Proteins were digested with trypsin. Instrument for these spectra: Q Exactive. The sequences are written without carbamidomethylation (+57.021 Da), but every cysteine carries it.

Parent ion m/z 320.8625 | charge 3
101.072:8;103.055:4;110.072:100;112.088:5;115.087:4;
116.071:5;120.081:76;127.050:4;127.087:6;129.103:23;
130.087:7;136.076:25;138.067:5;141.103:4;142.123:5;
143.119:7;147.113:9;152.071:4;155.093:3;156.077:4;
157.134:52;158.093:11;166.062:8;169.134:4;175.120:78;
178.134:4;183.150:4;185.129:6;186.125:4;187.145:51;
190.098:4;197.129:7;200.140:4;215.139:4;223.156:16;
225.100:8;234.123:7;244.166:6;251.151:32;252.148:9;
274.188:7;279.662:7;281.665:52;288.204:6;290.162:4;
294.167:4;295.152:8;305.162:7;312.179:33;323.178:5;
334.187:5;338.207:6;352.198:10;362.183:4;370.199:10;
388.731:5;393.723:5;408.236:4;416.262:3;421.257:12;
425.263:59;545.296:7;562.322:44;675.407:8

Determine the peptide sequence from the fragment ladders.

Precursor neutral mass is 959.566 Da (m/z 320.8625, charge state 3+).

y series from the C-terminal end, starting value H2O + H+ (19.018):
y1 175.120: +156.102 = R
y2 312.179: +137.059 = H
y3 425.263: +113.084 = L/I
y4 562.322: +137.059 = H
y5 675.407: +113.085 = L/I
Intact peptide (MH+) less the final y ion: 285.17 = a gap that fits V + W (order open)

The steps fix [285.17 Da]LHLHR, where a mass stands for residues that they leave open. Leu and Ile weigh the same, so both are written L.

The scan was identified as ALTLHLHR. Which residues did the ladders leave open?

285.17 = ALT (calculated 285.169)
Peptide mass: 959.566 Da (calculated).

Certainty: very strong, 99%
Fragment annotation:
- 175.120: y1
- 312.179: y2
- 425.263: y3
- 562.322: y4
- 281.665: y4²⁺
- 675.407: y5
- 338.207: y5²⁺
- 388.731: y6²⁺
- 185.129: b2
- 158.093: y1-NH3
- 294.167: y2-H2O
- 295.152: y2-NH3
- 408.236: y3-NH3
- 545.296: y4-NH3
- 157.134: a2
- 187.145: int LT-CO
- 197.129: int LT-H2O
- 215.139: int LT
- 223.156: int LH-CO
- 251.151: int LH
- 334.187: int TLH-H2O
- 352.198: int TLH
- 110.072: immonium H
- 112.088: immonium R-NH3